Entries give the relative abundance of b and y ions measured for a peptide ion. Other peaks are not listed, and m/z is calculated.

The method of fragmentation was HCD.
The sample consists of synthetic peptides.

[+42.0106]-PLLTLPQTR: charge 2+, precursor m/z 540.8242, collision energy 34
175.119 5 y1
251.143 1 y4++
253.155 88 b2
276.167 2 y2
366.239 14 b3
467.286 7 b4
501.278 72 y4
614.362 28 y5
715.410 100 y6
828.494 36 y7
941.578 12 y8

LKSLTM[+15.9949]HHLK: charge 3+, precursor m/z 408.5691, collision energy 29
147.113 51 y1
242.186 22 b2
260.197 26 y2
267.661 4 y4++
391.703 39 y6++
397.256 32 y3
448.245 13 y7++
482.755 33 b8++
491.761 100 y8++
534.315 26 y4
555.808 47 y9++
681.350 13 y5
782.398 49 y6
964.503 4 b8
982.514 11 y8

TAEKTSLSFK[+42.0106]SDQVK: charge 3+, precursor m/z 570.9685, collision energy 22
147.113 13 y1
173.092 21 b2
246.181 6 y2
366.200 8 b7++
373.706 23 y6++
409.716 13 b8++
447.240 64 y7++
489.267 13 y4
490.756 46 y8++
568.303 29 b10++
576.299 100 y5
611.819 3 b11++
618.309 8 b6
705.385 9 y12++
731.393 28 b7
733.362 7 b13++
746.404 57 y6
769.907 68 y13++
782.896 16 b14++
805.425 14 y14++
818.425 34 b8
893.473 28 y7
965.494 13 b9
980.505 13 y8

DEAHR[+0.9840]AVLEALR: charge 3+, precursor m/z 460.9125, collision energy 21
175.119 7 y1
244.645 2 y4++
245.077 10 b2
288.203 9 y2
301.187 36 y5++
341.151 17 b6++
350.721 3 y6++
359.240 39 y3
390.685 24 b7++
447.227 12 b8++
453.173 1 b4
488.283 100 y4
511.749 5 b9++
533.312 2 y9++
568.830 24 y10++
601.367 96 y5
610.258 3 b5
681.295 39 b6
700.435 11 y6
771.472 3 y7
780.363 52 b7
893.448 5 b8

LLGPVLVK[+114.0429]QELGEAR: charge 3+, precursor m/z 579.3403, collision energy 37
175.119 40 y1
227.175 43 b2
246.156 28 y2
284.197 7 b3
432.220 64 y4
480.318 7 b5
522.775 29 y8++
545.304 53 y5
572.309 9 y9++
628.852 11 y10++
674.347 68 y6
726.912 10 y12++
755.423 9 y13++
802.405 80 y7
1044.543 100 y8
1143.612 81 y9
1256.696 49 y10
1355.764 14 y11

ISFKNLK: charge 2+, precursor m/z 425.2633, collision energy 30
147.113 26 y1
201.123 22 b2
260.197 4 y2
325.205 8 y5++
368.721 47 y6++
374.240 17 y3
502.335 17 y4
590.330 16 b5
649.403 42 y5
736.435 100 y6

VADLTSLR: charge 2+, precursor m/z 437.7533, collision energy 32
171.113 26 b2
175.119 19 y1
286.140 19 b3
288.203 3 y2
375.235 10 y3
476.283 38 y4
589.367 46 y5
704.394 100 y6
775.431 64 y7

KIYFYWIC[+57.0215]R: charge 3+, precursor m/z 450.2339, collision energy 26
175.119 8 y1
224.620 7 y3++
317.660 6 y4++
335.150 42 y2
405.250 7 b3
448.234 100 y3
552.318 30 b4
634.313 70 y4
715.381 34 b5
797.376 5 y5
901.461 10 b6

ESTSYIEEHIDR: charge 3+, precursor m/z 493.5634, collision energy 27
175.119 10 y1
217.082 5 b2
270.648 10 y4++
290.146 8 y2
335.169 10 y5++
399.691 28 y6++
403.230 11 y3
456.233 100 y7++
537.764 95 y8++
540.289 18 y4
581.280 78 y9++
631.804 25 y10++
669.331 20 y5
675.320 9 y11++
798.374 43 y6
911.458 17 y7
1074.521 3 y8

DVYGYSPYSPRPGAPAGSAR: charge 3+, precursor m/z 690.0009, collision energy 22
215.103 27 b2
378.166 11 b3
435.187 17 b4
518.786 8 y11++
562.302 6 y12++
598.251 9 b5
643.834 3 y13++
685.283 7 b6
692.360 88 y14++
735.876 100 y15++
817.408 38 y16++
845.918 97 y17++
927.450 68 y18++

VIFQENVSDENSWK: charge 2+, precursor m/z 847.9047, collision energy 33
147.113 17 y1
213.160 72 b2
333.192 18 y2
360.228 9 b3
420.224 17 y3
488.287 4 b4
534.267 21 y4
617.329 8 b5
663.310 41 y5
741.828 3 y12++
778.337 34 y6
830.441 2 b7
865.369 100 y7
964.437 28 y8
1078.480 46 y9
1207.523 65 y10
1335.581 17 y11
1482.650 29 y12

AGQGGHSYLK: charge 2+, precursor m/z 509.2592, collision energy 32
129.066 19 b2
147.113 50 y1
257.124 8 b3
260.197 19 y2
381.201 17 y7++
423.260 6 y3
445.230 6 y8++
473.741 39 y9++
508.226 8 b6
510.292 15 y4
647.351 6 y5
704.373 20 y6
758.322 15 b8
761.394 100 y7
871.406 20 b9
889.453 7 y8
946.474 8 y9

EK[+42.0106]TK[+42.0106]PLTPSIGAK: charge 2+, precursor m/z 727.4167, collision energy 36
147.113 5 y1
218.150 2 y2
275.171 17 y3
300.155 21 b2
388.255 10 y4
401.203 8 b3
442.266 4 y9++
475.287 6 y5
527.319 2 y10++
572.340 89 y6
673.388 25 y7
786.472 7 y8
883.525 100 y9
1053.630 8 y10
1154.678 7 y11